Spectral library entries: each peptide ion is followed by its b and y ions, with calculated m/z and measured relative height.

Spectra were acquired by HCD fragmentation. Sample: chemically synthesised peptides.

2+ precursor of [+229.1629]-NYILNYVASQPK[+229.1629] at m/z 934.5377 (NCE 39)
344.213,36 <b_1>
376.276,16 <y_1>
473.328,100 <y_2>
507.276,54 <b_2>
601.387,5 <y_3>
620.361,47 <b_3>
688.419,14 <y_4>
733.445,26 <b_4>
759.456,19 <y_5>
847.488,33 <b_5>
858.525,9 <y_6>
1010.551,21 <b_6>
1021.588,4 <y_7>
1109.619,13 <b_7>
1135.631,5 <y_8>
1180.656,8 <b_8>
1248.715,4 <y_9>
1267.688,5 <b_9>
1395.747,4 <b_10>

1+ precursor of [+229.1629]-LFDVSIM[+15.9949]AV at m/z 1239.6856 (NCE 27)
336.159,5 <y_3>
343.254,16 <b_1>
490.323,23 <b_2>
605.350,96 <b_3>
704.418,85 <b_4>
791.450,78 <b_5>
897.439,2 <y_8>
904.534,100 <b_6>
1051.570,46 <b_7>
1122.607,40 <b_8>

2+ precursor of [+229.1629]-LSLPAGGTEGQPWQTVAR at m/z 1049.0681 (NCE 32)
175.119,11 <y_1>
246.156,5 <y_2>
343.254,36 <b_1>
345.224,3 <y_3>
430.286,71 <b_2>
446.272,6 <y_4>
543.370,100 <b_3>
574.331,4 <y_5>
640.423,3 <b_4>
711.460,11 <b_5>
760.410,2 <y_6>
768.482,4 <b_6>
777.887,10 <y_15^2>
825.503,3 <b_7>
834.429,3 <y_16^2>
857.463,22 <y_7>
926.551,3 <b_8>
985.521,2 <y_8>
1042.543,15 <y_9>
1055.593,8 <b_9>
1112.615,2 <b_10>
1171.585,3 <y_10>
1240.673,15 <b_11>
1272.633,2 <y_11>
1329.655,3 <y_12>
1386.676,6 <y_13>
1457.713,3 <y_14>
1554.766,33 <y_15>
1667.850,2 <y_16>
1754.882,3 <y_17>

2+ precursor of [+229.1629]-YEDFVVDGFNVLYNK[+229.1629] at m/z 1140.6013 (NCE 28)
376.276,29 <y_1>
393.234,11 <b_1>
490.319,39 <y_2>
522.276,22 <b_2>
637.303,88 <b_3>
653.382,55 <y_3>
766.466,30 <y_4>
784.371,27 <b_4>
865.534,12 <y_5>
883.440,53 <b_5>
979.577,20 <y_6>
982.508,37 <b_6>
1097.535,100 <b_7>
1154.557,14 <b_8>
1183.667,90 <y_8>
1298.694,34 <y_9>
1397.763,26 <y_10>
1496.831,12 <y_11>
1514.736,18 <b_11>
1627.821,9 <b_12>
1643.899,21 <y_12>

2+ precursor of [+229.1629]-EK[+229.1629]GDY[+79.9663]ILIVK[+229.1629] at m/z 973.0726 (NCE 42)
359.213,22 <b_1>
376.276,100 <y_1>
475.344,51 <y_2>
566.278,19 <b_5^2>
588.428,21 <y_3>
622.820,16 <b_6^2>
679.362,12 <b_7^2>
701.512,16 <y_4>
716.471,13 <b_2>
773.492,5 <b_3>
814.596,5 <y_5>
888.519,52 <b_4>
1131.549,10 <b_5>
1244.633,11 <b_6>
1357.717,10 <b_7>
1470.801,10 <b_8>

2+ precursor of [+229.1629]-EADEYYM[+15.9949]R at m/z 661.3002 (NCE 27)
175.119,33 <y_1>
359.213,23 <b_1>
430.250,9 <b_2>
485.218,2 <y_3>
545.277,100 <b_3>
648.281,23 <y_4>
674.319,40 <b_4>
777.324,45 <y_5>
837.383,21 <b_5>
892.351,3 <y_6>
963.388,7 <y_7>
1000.446,15 <b_6>
1147.482,6 <b_7>

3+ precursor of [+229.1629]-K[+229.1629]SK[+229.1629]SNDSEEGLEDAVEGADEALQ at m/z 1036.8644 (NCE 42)
147.076,100 <y_1>
260.160,37 <y_2>
294.218,2 <b_1^2>
331.198,2 <y_3>
516.363,5 <b_3^2>
559.879,3 <b_4^2>
587.428,11 <b_1>
616.900,8 <b_5^2>
674.414,76 <b_6^2>
717.930,7 <b_7^2>
782.451,19 <b_8^2>
846.972,23 <b_9^2>
875.483,37 <b_10^2>
932.025,15 <b_11^2>
996.546,14 <b_12^2>
1031.718,1 <b_3>
1054.060,79 <b_13^2>
1089.578,24 <b_14^2>
1139.113,4 <b_15^2>
1203.634,2 <b_16^2>
1347.820,3 <b_6>

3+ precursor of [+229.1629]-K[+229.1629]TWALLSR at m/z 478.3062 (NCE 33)
175.119,69 <y_1>
262.151,5 <y_2>
294.218,24 <b_1^2>
344.742,21 <b_2^2>
373.221,1 <y_6^2>
375.235,8 <y_3>
437.781,26 <b_3^2>
473.300,88 <b_4^2>
488.319,14 <y_4>
529.842,100 <b_5^2>
559.356,23 <y_5>
586.384,47 <b_6^2>
629.900,29 <b_7^2>
745.436,10 <y_6>
846.483,12 <y_7>

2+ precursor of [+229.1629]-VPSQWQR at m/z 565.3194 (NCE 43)
175.119,69 <y_1>
303.178,9 <y_2>
329.239,100 <b_1>
426.291,4 <b_2>
489.257,8 <y_3>
513.323,21 <b_3>
617.315,4 <y_4>
641.382,35 <b_4>
704.347,12 <y_5>
801.400,82 <y_6>
827.461,5 <b_5>

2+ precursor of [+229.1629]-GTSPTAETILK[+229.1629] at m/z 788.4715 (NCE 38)
287.192,28 <b_1>
376.276,100 <y_1>
388.239,49 <b_2>
475.271,75 <b_3>
489.360,66 <y_2>
551.339,1 <y_8^2>
602.444,21 <y_3>
645.379,8 <y_10^2>
673.372,22 <b_5>
703.492,32 <y_4>
744.409,21 <b_6>
832.534,14 <y_5>
873.452,33 <b_7>
903.571,12 <y_6>
974.499,34 <b_8>
1004.619,5 <y_7>
1087.583,22 <b_9>
1101.672,28 <y_8>
1188.704,9 <y_9>
1200.667,14 <b_10>
1289.751,3 <y_10>

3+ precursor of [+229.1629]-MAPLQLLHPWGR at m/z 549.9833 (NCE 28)
326.669,25 <y_5^2>
383.211,5 <y_6^2>
432.248,20 <b_2>
515.273,100 <y_4>
567.339,30 <b_8^2>
642.385,20 <b_4>
652.331,45 <y_5>
765.415,15 <y_6>
770.443,30 <b_5>
878.500,10 <y_7>
883.527,20 <b_6>
996.611,30 <b_7>

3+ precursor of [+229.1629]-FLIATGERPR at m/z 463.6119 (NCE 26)
175.119,25 <y_1>
214.640,65 <y_3^2>
272.172,25 <y_2>
307.672,10 <y_5^2>
358.196,20 <y_6^2>
377.239,20 <b_1>
393.714,20 <y_7^2>
428.273,5 <y_3>
450.257,10 <y_8^2>
490.323,100 <b_2>
506.799,25 <y_9^2>
559.332,35 <b_8^2>
603.407,90 <b_3>
607.858,30 <b_9^2>
614.337,20 <y_5>
674.444,65 <b_4>
715.385,20 <y_6>
775.492,5 <b_5>
786.422,15 <y_7>
832.513,5 <b_6>
961.556,25 <b_7>

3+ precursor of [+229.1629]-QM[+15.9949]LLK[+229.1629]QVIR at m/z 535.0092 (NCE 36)
175.119,100 <y_1>
288.203,5 <y_2>
358.229,24 <b_1>
387.271,4 <y_3>
436.798,7 <y_5^2>
493.340,9 <y_6^2>
505.264,11 <b_2>
515.330,8 <y_4>
544.849,20 <b_5^2>
549.882,19 <y_7^2>
608.878,30 <b_6^2>
618.348,8 <b_3>
623.399,4 <y_8^2>
658.412,28 <b_7^2>
714.954,15 <b_8^2>
731.432,3 <b_4>
872.588,4 <y_5>
985.672,3 <y_6>
1098.756,3 <y_7>